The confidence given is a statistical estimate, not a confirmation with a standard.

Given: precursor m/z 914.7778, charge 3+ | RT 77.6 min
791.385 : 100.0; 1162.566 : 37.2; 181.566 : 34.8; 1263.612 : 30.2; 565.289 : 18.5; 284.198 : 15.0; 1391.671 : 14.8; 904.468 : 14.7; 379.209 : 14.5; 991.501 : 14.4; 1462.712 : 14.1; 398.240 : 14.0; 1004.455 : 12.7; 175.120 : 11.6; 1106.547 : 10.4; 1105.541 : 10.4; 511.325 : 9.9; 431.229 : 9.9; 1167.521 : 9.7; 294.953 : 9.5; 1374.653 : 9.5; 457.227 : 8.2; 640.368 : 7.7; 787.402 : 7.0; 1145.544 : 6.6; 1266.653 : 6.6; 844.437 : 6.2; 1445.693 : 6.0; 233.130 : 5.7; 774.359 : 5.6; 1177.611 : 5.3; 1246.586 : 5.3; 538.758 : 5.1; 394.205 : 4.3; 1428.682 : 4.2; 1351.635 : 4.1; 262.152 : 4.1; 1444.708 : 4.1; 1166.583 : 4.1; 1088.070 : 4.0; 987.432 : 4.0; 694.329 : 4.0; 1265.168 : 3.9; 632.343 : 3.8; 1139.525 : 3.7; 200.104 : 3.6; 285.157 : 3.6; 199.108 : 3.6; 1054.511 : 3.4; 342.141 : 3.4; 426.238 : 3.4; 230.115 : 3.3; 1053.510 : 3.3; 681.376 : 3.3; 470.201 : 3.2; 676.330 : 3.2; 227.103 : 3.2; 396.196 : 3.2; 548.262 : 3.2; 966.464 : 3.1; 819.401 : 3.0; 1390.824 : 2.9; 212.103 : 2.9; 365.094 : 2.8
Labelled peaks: y1 +R = 175.120, y3 +GF = 379.209, y4 +W = 565.289, y5 +E = 694.329, y6 +P = 791.385, y6++ = 396.196, y7 +L = 904.468, y8 +S = 991.501, y9 +N = 1105.541, y10 +G = 1162.566, y11 +T = 1263.612, y12 +Q = 1391.671, y13 +A = 1462.712, b2 +IK[Acetyl] = 284.198, b3 +N = 398.240, b4 +L = 511.325, b5 +E = 640.368, b6 +M[Oxidation] = 787.402, b6++ = 394.205, b8 +GC[Carbamidomethyl] = 1004.455, b9 +Y = 1167.521, b11 +LA = 1351.635, b11++ = 676.330, y4-NH3 = 548.262, y6-NH3 = 774.359, y10-NH3 = 1145.544, y11-NH3 = 1246.586, y12-NH3 = 1374.653, y13-H2O = 1444.708, y13-NH3 = 1445.693, b8-NH3 = 987.432, a9 = 1139.525, PE-CO internal = 199.108, AQ internal = 200.104, QT-H2O internal = 212.103, PE internal = 227.103, QT internal = 230.115, K[Acetyl]N internal = 285.157, M[Oxidation]GC[Carbamidomethyl] internal = 365.094, PEWG internal = 470.201, y9 M+1 = 1106.547
Possible peptides: {"IK[Acetyl]NLEM[Oxidation]GC[Carbamidomethyl]YLAQTGNSLPEWGFR": "very strong, 98%"}
Modified residues: acetylation on K2, oxidation on M6 and carbamidomethylation on C8 | Theoretical neutral mass: 2741.2942 Da | Precursor error: +6.3 ppm | Backbone bonds with an ion: 19 of 22 | Source protein: Dolichyl-phosphate-mannose--protein mannosyltransferase 2 (PMT2, P31382) | Position in protein: 483-505 | Measured neutral mass: 2741.312 Da | Stretches of unproven order: I1-K2, G7-C8, G21-F22

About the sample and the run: Taxon: Saccharomyces cerevisiae. Experimental condition: material: cells; medium: medium lacking leucine and uracil. Digestion was done with trypsin. MS/MS on Orbitrap Eclipse, fragmentation by HCD.